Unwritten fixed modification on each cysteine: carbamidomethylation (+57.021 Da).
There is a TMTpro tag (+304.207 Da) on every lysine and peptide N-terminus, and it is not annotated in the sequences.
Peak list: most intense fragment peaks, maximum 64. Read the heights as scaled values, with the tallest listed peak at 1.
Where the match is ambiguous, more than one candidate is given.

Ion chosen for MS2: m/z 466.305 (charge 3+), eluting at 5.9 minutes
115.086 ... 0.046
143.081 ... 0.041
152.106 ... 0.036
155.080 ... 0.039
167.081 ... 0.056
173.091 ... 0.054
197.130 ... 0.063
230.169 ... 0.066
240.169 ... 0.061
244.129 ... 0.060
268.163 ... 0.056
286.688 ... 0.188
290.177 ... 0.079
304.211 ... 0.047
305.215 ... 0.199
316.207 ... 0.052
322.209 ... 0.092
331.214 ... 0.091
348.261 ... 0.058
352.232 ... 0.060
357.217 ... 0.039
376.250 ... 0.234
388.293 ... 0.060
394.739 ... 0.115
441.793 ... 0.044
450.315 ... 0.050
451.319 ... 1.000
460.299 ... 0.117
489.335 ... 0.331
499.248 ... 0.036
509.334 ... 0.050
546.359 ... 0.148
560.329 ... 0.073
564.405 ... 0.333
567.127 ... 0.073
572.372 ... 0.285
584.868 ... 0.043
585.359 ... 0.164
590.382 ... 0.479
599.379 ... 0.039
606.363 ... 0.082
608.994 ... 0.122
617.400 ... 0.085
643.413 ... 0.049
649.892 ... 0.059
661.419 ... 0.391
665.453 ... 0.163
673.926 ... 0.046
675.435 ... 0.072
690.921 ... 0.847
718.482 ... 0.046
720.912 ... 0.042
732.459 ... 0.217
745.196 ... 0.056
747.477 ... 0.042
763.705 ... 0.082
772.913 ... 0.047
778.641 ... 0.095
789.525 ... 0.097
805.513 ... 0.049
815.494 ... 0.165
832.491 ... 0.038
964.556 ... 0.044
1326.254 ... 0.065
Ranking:
#1 AITAATLK | firm
Mods: only the fixed ones | Elemental formula: C51[13C]14H115N11[15N]4O17 | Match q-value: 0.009 | Order not shown by the fragments: none
Peak labels: 115.09 (internal AA-CO), 143.08 (internal AA), 155.08 (internal TA-H2O), 173.09 (internal TA), 244.13 (internal TAA), 305.22 (whole tag), 348.26 (a1), 376.25 (b1), 451.32 (y1), 460.30 (parent-H2O+++), 489.34 (b2), 564.41 (y2), 572.37 (b3-H2O), 590.38 (b3), 643.41 (b4-H2O), 661.42 (b4), 665.45 (y3), 718.48 (y4-H2O), 732.46 (b5), 789.53 (y5-H2O), 815.49 (b6-H2O)

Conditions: Sampled organism(s): Homo sapiens. Conditions of this sample: run type: fraction series; material: spinal cord tissue; extract: high-pH reversed-phase peptide fraction; fraction: 23. The protease here was trypsin. The measurements used Orbitrap Astral as the mass spectrometer and HCD for fragmentation.